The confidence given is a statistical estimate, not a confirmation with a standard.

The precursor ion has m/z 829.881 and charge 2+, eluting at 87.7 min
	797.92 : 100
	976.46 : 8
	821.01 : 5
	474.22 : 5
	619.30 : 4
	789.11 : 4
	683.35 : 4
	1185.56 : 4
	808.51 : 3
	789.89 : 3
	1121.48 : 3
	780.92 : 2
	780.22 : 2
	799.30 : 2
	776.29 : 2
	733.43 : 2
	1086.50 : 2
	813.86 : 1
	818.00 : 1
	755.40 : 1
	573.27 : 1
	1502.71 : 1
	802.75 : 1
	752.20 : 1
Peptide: [+229.1629]-EDVC[+57.0215]QDC[+57.0215]M[+15.9949]K[+229.1629] (confidence 99%)
Matched intensity: 18%
Protein match: Prosaposin (Psap, P10960)
Position in protein: 194-202
Species: Rattus norvegicus
Observed mass: 1657.747 Da
Cleavage: one end was not made by the enzyme
Peaks accounted for: 976.46 b6; 821.01 precursor-H2O++; 474.22 b2; 683.35 y3; 1185.56 y7; 733.43 b4; 1086.50 y6

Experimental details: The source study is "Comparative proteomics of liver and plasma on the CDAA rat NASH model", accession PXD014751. This one is from Rattus norvegicus. The enzyme used for digestion was trypsin. Run on Orbitrap Fusion Lumos, fragmented with CID. Expect fragment mass errors of up to 0.5 m/z.